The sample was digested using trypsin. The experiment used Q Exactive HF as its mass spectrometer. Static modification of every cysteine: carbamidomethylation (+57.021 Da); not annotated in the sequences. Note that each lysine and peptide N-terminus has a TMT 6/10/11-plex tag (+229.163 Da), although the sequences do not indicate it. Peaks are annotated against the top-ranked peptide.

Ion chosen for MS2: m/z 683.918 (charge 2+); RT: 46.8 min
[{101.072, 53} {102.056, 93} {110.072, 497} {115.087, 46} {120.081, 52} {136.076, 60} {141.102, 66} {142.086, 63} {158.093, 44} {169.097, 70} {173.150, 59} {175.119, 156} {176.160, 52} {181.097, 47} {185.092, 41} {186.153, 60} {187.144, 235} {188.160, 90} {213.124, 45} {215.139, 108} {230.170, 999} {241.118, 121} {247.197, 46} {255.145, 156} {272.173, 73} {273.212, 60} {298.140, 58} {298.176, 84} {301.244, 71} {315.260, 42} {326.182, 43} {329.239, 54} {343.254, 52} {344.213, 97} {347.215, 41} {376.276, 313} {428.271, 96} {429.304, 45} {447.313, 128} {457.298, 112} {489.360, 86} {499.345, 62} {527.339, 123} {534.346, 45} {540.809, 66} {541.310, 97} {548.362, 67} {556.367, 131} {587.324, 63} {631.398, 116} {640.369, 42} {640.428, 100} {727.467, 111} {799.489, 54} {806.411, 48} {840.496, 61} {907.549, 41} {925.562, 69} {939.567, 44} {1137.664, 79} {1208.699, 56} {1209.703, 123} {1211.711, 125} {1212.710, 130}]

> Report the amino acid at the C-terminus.
R, that is, arginine.

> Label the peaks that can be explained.
158.093 y1-NH3, 175.119 y1, 230.170 tag ion, 255.145 y2-NH3, 272.173 y2, 326.182 y3-NH3, 428.271 b2, 499.345 a3, 527.339 b3, 640.428 b4, 727.467 b5, 840.496 y8, 907.549 b7-H2O, 925.562 b7, 939.567 y9

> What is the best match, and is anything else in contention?
PTVISPTVAPR (prob. 0.99)